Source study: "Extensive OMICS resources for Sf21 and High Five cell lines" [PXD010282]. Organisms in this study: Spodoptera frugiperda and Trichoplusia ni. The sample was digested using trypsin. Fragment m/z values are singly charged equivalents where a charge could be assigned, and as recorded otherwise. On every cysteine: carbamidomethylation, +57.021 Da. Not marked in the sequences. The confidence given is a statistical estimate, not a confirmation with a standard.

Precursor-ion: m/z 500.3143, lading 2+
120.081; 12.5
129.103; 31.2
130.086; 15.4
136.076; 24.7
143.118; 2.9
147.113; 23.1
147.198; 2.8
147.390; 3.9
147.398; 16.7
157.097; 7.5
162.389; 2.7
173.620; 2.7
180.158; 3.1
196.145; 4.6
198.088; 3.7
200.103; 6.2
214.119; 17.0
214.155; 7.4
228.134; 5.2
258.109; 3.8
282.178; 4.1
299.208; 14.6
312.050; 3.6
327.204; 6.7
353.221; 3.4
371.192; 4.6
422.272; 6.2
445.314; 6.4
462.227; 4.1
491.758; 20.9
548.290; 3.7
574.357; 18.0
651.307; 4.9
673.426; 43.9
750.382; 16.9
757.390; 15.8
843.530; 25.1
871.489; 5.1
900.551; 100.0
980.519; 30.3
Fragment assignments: 147.11 (y1 +K), 445.31 (y4 +GIK), 574.36 (y5 +E), 673.43 (y6 +V), 843.53 (y8 +GL), 422.27 (y8++), 900.55 (y9 +G), 157.10 (b2 +VG), 214.12 (b3 +G), 327.20 (b4 +L), 130.09 (y1-NH3), 129.10 (a2), 299.21 (a4), 228.13 (int(GGL))
Putative peptide: VGGLVEGIKK
ID confidence: almost certain, 99%
Modifications: none
Molecular formula: C45H82N12O13
Theoretical neutral mass: 998.6124 Da
Error: +1.6 ppm
Share of listed intensity explained: 60%
Bond coverage: 7 of 9
Peptide ends: one end was not made by the enzyme